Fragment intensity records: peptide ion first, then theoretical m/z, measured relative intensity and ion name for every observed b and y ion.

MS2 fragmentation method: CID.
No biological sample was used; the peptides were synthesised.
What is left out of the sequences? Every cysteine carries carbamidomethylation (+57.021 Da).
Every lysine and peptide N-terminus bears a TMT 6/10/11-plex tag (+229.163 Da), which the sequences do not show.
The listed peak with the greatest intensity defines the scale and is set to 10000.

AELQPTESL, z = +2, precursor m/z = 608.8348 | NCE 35
219.134 <1300> <y2>
348.177 <300> <y3>
430.250 <200> <b2>
543.334 <4900> <b3>
546.277 <7798> <y5>
671.393 <10000> <b4>
674.336 <500> <y6>
787.420 <200> <y7>
869.493 <800> <b6>
916.462 <100> <y8>
998.536 <3701> <b7>

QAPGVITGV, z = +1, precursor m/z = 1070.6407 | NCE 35
358.229 <2700> <b1>
389.239 <100> <y4>
429.266 <5801> <b2>
526.319 <300> <b3>
583.340 <1899> <b4>
642.382 <4600> <y7>
682.409 <7998> <b5>
713.419 <2900> <y8>
795.493 <10000> <b6>
896.540 <5498> <b7>
953.562 <2800> <b8>

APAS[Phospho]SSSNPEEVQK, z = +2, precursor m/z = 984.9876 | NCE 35
301.207 <2100> <b1>
376.276 <1801> <y1>
469.297 <1000> <b3>
504.334 <2100> <y2>
536.795 <200> <y7++>
603.403 <2400> <y3>
636.296 <100> <b4>
667.344 <100> <y10++>
723.328 <100> <b5>
732.445 <2100> <y4>
750.843 <200> <y11++>
786.361 <10000> <y12++>
810.360 <400> <b6>
834.888 <1500> <y13++>
861.488 <900> <y5>
897.392 <500> <b7>
958.541 <6899> <y6>
1011.435 <1801> <b8>
1072.584 <1500> <y7>
1108.487 <200> <b9>
1159.616 <1300> <y8>
1237.530 <700> <b10>
1246.648 <1300> <y9>
1333.680 <4500> <y10>
1366.573 <900> <b11>
1465.641 <500> <b12>
1500.678 <300> <y11>
1571.715 <3101> <y12>
1593.699 <700> <b13>
1668.768 <2300> <y13>

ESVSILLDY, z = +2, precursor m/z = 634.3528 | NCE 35
182.081 <526> <y1>
297.108 <4914> <y2>
359.213 <526> <b1>
410.192 <2984> <y3>
446.245 <351> <b2>
523.276 <3509> <y4>
545.313 <8423> <b3>
723.392 <877> <y6>
745.429 <10000> <b5>
858.513 <8599> <b6>
971.597 <8599> <b7>
1086.624 <4036> <b8>

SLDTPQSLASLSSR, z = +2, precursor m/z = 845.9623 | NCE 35
317.202 <800> <b1>
349.183 <200> <y3>
430.286 <900> <b2>
462.267 <200> <y4>
545.313 <10000> <b3>
549.299 <500> <y5>
620.336 <700> <y6>
631.323 <100> <y12++>
646.361 <1899> <b4>
733.420 <400> <y7>
743.414 <300> <b5>
820.452 <700> <y8>
871.472 <500> <b6>
948.511 <200> <y9>
958.504 <500> <b7>
1045.564 <3501> <y10>
1071.588 <500> <b8>
1142.625 <700> <b9>
1146.611 <8799> <y11>
1229.657 <300> <b10>
1261.638 <1100> <y12>
1342.742 <100> <b11>
1374.722 <500> <y13>
1516.806 <300> <b13>

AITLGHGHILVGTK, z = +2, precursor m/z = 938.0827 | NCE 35
301.207 <1700> <b1>
376.276 <3799> <y1>
414.291 <3401> <b2>
440.266 <400> <b7++>
477.323 <1500> <y2>
508.796 <300> <b8++>
515.339 <3601> <b3>
534.345 <10000> <y3>
565.338 <1100> <b9++>
595.864 <500> <y9++>
621.880 <900> <b10++>
624.375 <300> <y10++>
628.423 <3899> <b4>
633.413 <5400> <y4>
671.414 <800> <b11++>
680.917 <400> <y11++>
685.445 <5200> <b5>
699.925 <700> <b12++>
731.441 <1700> <y12++>
746.497 <9199> <y5>
750.448 <900> <b13++>
787.983 <1600> <y13++>
822.503 <6201> <b6>
859.581 <8501> <y6>
879.525 <3799> <b7>
996.640 <3899> <y7>
1016.584 <4700> <b8>
1053.662 <7700> <y8>
1129.668 <5498> <b9>
1190.721 <3701> <y9>
1242.752 <4399> <b10>
1247.742 <7598> <y10>
1341.820 <6099> <b11>
1360.826 <2000> <y11>
1398.842 <900> <b12>
1461.874 <2800> <y12>
1499.890 <500> <b13>
1574.958 <600> <y13>

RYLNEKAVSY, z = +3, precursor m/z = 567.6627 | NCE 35
182.081 <1316> <y1>
193.639 <790> <b1++>
269.113 <3422> <y2>
331.713 <527> <b3++>
386.271 <790> <b1>
388.734 <1580> <b4++>
439.219 <2633> <y4>
453.256 <4737> <b5++>
463.263 <1053> <y6++>
520.285 <527> <y7++>
549.335 <263> <b2>
631.885 <2633> <b6++>
662.419 <263> <b3>
667.403 <7369> <b7++>
716.937 <10000> <b8++>
760.453 <3422> <b9++>
776.462 <263> <b4>
796.477 <1842> <y5>
905.504 <527> <b5>
925.519 <527> <y6>

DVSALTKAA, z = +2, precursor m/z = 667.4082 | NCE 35
345.197 <4600> <b1>
444.266 <2200> <b2>
518.350 <1600> <y3>
531.298 <2000> <b3>
587.366 <10000> <b7++>
602.335 <2800> <b4>
619.398 <3401> <y4>
622.884 <7900> <b8++>
715.419 <2800> <b5>
732.482 <2300> <y5>
803.519 <1801> <y6>
816.466 <1300> <b6>
890.551 <4500> <y7>
989.619 <2700> <y8>

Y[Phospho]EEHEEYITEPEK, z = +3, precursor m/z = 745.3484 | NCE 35
376.276 <1801> <y1>
434.676 <800> <b4++>
473.200 <900> <b1>
499.197 <800> <b5++>
505.318 <400> <y2>
554.808 <200> <y7++>
563.718 <3999> <b6++>
602.242 <10000> <b2>
619.329 <300> <y8++>
645.250 <5400> <b7++>
701.792 <5200> <b8++>
731.414 <2100> <y4>
752.316 <100> <b9++>
816.837 <7300> <b10++>
832.461 <4500> <y5>
865.363 <300> <b11++>
868.344 <700> <b4>
881.423 <100> <y12++>
929.885 <400> <b12++>
945.545 <1400> <y6>
997.387 <300> <b5>
1108.609 <500> <y7>
1126.429 <200> <b6>
1237.651 <200> <y8>